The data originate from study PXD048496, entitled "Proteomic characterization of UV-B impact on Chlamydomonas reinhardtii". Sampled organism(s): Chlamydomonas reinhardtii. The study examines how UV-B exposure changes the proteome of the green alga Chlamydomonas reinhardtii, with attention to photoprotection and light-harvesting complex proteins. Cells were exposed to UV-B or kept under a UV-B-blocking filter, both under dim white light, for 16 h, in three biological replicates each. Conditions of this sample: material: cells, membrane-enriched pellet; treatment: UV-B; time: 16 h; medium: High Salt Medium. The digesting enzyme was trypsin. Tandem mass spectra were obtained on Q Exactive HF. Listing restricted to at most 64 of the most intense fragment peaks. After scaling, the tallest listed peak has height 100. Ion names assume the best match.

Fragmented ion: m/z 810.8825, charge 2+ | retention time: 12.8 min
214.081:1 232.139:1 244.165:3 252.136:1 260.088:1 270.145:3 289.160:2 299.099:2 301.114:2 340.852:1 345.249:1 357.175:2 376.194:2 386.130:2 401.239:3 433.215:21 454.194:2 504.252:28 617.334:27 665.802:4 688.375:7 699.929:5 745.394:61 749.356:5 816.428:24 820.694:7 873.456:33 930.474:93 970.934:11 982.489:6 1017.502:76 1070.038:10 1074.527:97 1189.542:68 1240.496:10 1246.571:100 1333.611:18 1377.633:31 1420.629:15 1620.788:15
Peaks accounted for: 232.139 -> y2; 260.088 -> internal SGN[Deamidated]; 270.145 -> b3-H2O; 289.160 -> y3; 357.175 -> b4-H2O; 376.194 -> y4; 433.215 -> y5; 504.252 -> y6; 617.334 -> y7; 688.375 -> y8; 745.394 -> y9; 816.428 -> y10; 873.456 -> y11; 930.474 -> y12; 1017.502 -> y13; 1074.527 -> y14; 1189.542 -> y15; 1246.571 -> y16; 1333.611 -> y17; 1420.629 -> y18
Matches:
  LSSSGN[Deamidated]GSGGAGALAGSGGR [high, 99%]
Mods: deamidation on N6 | Formula: C62H105N23O28 | Monoisotopic mass: 1619.7499 Da | Error: +0.3 ppm | Explained intensity: 85% | Cleavages seen: 17 of 19 | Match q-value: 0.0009 | Protein: Clp R domain-containing protein (CHLRE_02g090850v5, A0A2K3E193) | Protein's organism: Chlamydomonas reinhardtii | Precursor neutral mass: 1619.750 Da | Residues the ladder does not order: L1-S2, G19-R20